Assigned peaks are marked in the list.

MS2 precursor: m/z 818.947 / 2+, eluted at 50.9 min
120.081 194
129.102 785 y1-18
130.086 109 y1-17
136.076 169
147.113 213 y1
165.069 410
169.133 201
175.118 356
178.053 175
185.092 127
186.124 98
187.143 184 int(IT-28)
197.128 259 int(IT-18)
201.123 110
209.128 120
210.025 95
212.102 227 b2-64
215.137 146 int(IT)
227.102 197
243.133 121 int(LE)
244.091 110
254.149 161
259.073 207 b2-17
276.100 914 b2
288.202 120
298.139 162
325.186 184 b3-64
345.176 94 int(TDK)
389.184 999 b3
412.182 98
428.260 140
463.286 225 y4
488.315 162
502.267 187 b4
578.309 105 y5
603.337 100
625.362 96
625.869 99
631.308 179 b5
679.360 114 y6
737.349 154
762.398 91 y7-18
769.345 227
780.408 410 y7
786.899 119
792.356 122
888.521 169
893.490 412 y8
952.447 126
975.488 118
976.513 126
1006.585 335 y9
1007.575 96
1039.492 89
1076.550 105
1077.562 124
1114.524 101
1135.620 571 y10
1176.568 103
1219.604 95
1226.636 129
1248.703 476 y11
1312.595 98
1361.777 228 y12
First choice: M(+15.99)QLLEIITTDKTSK [99%]
Molecular formula: C70H125N17O25S
Theoretical neutral mass: 1635.8753 Da
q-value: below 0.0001
From protein: Trifunctional enzyme subunit alpha, mitochondrial (Hadha, Q64428)
Position in protein: 506-519
Precursor neutral mass: 1635.879 Da
Residues the ladder does not order: M1-Q2, K11-S13

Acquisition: The sample was prepared from Rattus norvegicus. Proteolysis was carried out with trypsin. Analysis was carried out on Q Exactive HF.